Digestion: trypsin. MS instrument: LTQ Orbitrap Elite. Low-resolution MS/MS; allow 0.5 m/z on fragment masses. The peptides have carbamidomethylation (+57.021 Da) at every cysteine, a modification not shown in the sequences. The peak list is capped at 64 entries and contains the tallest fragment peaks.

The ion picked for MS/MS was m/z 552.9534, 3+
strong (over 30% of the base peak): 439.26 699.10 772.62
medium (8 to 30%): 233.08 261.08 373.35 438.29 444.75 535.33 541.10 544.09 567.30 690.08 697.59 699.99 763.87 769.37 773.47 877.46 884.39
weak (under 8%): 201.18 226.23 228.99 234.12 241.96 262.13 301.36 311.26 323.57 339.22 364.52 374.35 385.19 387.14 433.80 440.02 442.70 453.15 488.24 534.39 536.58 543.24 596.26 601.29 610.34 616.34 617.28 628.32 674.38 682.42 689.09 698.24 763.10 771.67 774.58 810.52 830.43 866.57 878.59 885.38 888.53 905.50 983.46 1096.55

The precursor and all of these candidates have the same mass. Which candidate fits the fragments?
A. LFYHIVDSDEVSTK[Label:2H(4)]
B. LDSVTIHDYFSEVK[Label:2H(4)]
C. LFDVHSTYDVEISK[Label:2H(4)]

A; LFYHIVDSDEVSTK[Label:2H(4)].

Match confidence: 0.99
What each peak is: 339.22 (y3), 438.29 (y4), 567.30 (y5), 682.42 (y6), 769.37 (y7), 385.19 (y7²⁺), 884.39 (y8), 442.70 (y8²⁺), 983.46 (y9), 1096.55 (y10), 617.28 (y11²⁺), 699.10 (y12²⁺), 772.62 (y13²⁺), 261.08 (b2), 674.38 (b5), 888.53 (b7), 444.75 (b7²⁺), 488.24 (b8²⁺), 610.34 (b10²⁺), 543.24 (b4-H2O), 233.08 (a2), 763.87 (y13-NH3²⁺ or y13-H2O²⁺), 885.38 (y8 M+1)